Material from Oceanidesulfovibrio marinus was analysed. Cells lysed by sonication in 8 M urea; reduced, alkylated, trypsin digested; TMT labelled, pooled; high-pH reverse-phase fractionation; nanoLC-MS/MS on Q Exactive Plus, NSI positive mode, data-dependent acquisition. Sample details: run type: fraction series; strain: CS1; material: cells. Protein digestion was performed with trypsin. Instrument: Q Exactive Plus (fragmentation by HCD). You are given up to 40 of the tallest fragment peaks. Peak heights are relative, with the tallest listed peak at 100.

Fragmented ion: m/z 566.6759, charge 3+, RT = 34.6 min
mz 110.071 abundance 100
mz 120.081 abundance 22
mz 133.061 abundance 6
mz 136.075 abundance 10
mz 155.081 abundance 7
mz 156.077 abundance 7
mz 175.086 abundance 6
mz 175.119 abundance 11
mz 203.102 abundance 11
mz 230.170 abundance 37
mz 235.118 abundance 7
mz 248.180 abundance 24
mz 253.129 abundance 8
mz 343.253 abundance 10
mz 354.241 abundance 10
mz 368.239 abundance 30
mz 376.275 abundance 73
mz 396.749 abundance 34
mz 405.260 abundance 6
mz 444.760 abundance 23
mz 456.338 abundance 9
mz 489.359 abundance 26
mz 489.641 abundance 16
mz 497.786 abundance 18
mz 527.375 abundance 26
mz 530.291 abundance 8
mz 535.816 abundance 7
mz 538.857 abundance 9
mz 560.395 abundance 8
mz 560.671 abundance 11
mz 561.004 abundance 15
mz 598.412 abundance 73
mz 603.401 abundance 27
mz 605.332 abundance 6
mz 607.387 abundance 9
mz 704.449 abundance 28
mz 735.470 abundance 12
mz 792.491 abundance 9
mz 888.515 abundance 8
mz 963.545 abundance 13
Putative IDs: {"(tmt)-ILAAHGW(ox)TNIK(tmt)": "90%"}
Modifications: a TMT 6/10/11-plex tag on the N-terminus, oxidation on W7 and a TMT 6/10/11-plex tag on K11
Formula: C73[13C]8H130N18[15N]2O19
Monoisotopic mass: 1697.0030 Da
Cleavages seen: 10 of 10
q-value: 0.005
Assignments:
110.071: H immonium
230.170: intact tag
343.253: b1+
368.239: b5++
376.275: y1+
396.749: b6++
444.760: y5-H2O++
456.338: b2+
489.359: y2+
497.786: b7++
527.375: b3+
560.671: precursor-H2O+++
561.004: precursor-NH3+++
598.412: b4+
603.401: y3+
605.332: b9++
704.449: y4+
735.470: b5+
792.491: b6+
888.515: y5-H2O+
963.545: y6+